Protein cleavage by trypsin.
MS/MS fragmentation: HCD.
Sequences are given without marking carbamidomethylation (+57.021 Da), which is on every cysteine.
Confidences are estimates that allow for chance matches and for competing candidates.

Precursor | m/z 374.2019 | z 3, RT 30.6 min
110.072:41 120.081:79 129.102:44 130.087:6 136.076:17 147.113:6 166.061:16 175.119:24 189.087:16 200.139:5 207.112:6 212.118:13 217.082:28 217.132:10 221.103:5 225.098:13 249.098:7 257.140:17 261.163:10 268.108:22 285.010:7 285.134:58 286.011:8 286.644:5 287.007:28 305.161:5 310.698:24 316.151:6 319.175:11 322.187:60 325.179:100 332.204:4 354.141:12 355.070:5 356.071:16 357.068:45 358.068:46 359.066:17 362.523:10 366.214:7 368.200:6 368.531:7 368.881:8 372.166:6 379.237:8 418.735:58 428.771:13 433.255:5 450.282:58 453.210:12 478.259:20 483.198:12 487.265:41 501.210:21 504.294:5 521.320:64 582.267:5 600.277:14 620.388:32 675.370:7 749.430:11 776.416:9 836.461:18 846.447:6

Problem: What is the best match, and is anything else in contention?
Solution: FHSEVAKFR
Confidence: 99%
Other contenders: n/a

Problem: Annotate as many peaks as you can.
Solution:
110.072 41 Imm-H
120.081 79 Imm-F
129.102 44 ?
130.087 6 ?
136.076 17 ?
147.113 6 ?
166.061 16 ?
175.119 24 y1
189.087 16 internal SE-CO
200.139 5 internal AK
207.112 6 ?
212.118 13 ?
217.082 28 internal SE
217.132 10 y3-NH3^2
221.103 5 ?
225.098 13 internal HS
249.098 7 ?
257.140 17 a2
261.163 10 y4^2
268.108 22 ?
285.010 7 ?
285.134 58 b2
286.011 8 ?
286.644 5 ?
287.007 28 ?
305.161 5 y2-NH3
310.698 24 y5^2
316.151 6 internal SEV
319.175 11 ?
322.187 60 y2
325.179 100 y8^3
332.204 4 ?
354.141 12 internal HSE
355.070 5 ?
356.071 16 ?
357.068 45 ?
358.068 46 ?
359.066 17 ?
362.523 10 ?
366.214 7 y6-H2O^2
368.200 6 parent-H2O^3
368.531 7 parent-H2O^3+i
368.881 8 ?
372.166 6 b3
379.237 8 ?
418.735 58 y7^2
428.771 13 ?
433.255 5 y3-NH3
450.282 58 y3
453.210 12 internal HSEV
478.259 20 y8-H2O^2
483.198 12 b4-H2O
487.265 41 y8^2
501.210 21 b4
504.294 5 y4-NH3
521.320 64 y4
582.267 5 b5-H2O
600.277 14 b5
620.388 32 y5
675.370 7 ?
749.430 11 y6
776.416 9 ?
836.461 18 y7
846.447 6 ?